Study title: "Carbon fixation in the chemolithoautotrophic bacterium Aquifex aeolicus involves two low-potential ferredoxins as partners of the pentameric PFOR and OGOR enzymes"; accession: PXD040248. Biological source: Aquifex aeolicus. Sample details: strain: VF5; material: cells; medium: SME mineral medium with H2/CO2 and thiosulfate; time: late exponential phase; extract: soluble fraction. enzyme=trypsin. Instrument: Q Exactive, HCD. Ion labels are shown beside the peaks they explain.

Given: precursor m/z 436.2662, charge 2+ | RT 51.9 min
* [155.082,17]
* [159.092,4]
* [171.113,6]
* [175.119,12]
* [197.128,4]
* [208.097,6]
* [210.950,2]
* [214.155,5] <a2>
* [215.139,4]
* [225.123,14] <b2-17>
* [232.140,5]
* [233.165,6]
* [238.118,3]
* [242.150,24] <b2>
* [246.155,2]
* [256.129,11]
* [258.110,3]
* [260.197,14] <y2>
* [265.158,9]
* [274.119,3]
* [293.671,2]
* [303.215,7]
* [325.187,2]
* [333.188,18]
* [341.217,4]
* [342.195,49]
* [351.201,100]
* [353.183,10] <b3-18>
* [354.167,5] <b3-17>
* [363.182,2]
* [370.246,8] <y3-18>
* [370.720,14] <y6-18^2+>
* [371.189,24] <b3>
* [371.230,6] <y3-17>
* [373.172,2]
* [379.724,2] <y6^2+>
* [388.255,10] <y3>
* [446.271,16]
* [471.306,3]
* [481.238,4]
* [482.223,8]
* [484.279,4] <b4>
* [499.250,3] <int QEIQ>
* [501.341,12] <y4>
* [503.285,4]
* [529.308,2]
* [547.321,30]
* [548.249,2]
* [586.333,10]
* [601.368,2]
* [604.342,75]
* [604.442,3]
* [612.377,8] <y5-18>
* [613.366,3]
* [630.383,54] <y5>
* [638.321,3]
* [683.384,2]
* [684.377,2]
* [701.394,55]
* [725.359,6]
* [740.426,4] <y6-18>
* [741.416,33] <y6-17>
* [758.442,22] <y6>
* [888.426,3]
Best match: LQEIQIK (0.99)
Formula: C39H70N10O12 | Intensity explained: 35% | Backbone bonds with an ion: 5 of 6 | Protein: Spermatogenesis-associated protein 20-like TRX domain-containing protein (aq_2146, O67902) | Residues: 512-518 | Neutral mass: 870.518 Da
Apparently also in the isolation window: GLPGTITGR [z=2] - b2 171.113, y1 175.119, y2 232.140, b4 325.187, y3 333.188, y4 446.271, y5 547.321, y6 604.342, y7 701.394